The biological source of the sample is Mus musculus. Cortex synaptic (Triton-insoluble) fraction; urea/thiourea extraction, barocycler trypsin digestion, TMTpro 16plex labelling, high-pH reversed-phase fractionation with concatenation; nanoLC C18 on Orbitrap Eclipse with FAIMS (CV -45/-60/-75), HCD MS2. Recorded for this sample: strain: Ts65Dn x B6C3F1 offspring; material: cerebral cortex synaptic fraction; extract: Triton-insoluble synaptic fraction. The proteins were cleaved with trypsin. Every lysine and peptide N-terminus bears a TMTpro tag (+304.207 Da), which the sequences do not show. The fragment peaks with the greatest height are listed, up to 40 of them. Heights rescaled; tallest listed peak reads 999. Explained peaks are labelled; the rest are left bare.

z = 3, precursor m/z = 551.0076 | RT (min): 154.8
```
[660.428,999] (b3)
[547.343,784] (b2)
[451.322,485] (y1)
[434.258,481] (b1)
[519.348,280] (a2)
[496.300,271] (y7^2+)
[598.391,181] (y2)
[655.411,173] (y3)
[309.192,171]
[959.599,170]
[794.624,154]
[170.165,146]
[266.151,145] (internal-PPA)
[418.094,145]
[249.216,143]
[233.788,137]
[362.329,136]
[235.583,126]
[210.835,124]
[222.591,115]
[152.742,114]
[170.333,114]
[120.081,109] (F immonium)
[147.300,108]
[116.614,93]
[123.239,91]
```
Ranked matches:
#1 ELLPPAAGFK (secure)
Precursor error: +0.5 ppm
Bond coverage: 6 of 9
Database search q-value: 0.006
Source protein: Xyloside xylosyltransferase 1 (Xxylt1, Q3U4G3)
Species: Mus musculus
Order not shown by the fragments: P4-A7